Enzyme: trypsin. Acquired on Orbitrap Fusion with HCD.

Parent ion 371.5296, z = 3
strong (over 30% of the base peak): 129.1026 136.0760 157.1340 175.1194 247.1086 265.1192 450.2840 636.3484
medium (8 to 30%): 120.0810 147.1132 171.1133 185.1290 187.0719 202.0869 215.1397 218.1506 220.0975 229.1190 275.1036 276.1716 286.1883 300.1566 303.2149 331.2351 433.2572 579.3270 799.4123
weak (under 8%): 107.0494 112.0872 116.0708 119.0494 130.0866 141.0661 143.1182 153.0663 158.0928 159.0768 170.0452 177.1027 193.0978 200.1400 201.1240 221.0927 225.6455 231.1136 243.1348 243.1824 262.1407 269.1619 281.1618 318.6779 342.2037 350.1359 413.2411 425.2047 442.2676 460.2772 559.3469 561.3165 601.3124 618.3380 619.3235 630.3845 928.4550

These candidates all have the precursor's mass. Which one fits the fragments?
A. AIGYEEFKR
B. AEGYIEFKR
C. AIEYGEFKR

Candidate C, AIEYGEFKR.

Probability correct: 0.99
Explained peaks: imm. R-NH3 (112.0872), imm. F (120.0810), imm. Y (136.0760), a2 (157.1340), y1-NH3 (158.0928), internal GE-CO (159.0768), y1 (175.1194), b2 (185.1290), internal GE (187.0719), internal YG-CO (193.0978), internal IE-CO (215.1397), internal YG (221.0927), y3^2+ (225.6455), internal IE (243.1348), internal FK (276.1716), y4-H2O^2+ (281.1618), y2-NH3 (286.1883), y2 (303.2149), y5^2+ (318.6779), internal EYG (350.1359), y3-NH3 (433.2572), y3 (450.2840), y4-H2O (561.3165), y4 (579.3270), y5-H2O (618.3380), y5-NH3 (619.3235), y5 (636.3484), y6 (799.4123), y7 (928.4550)
Probable co-eluting peptide: LAVEIAK (2+, m/z 372.24): y1 (147.1132), y2 (218.1506), y3 (331.2351), b4 (413.2411), y4 (460.2772), y5 (559.3469), y6 (630.3845)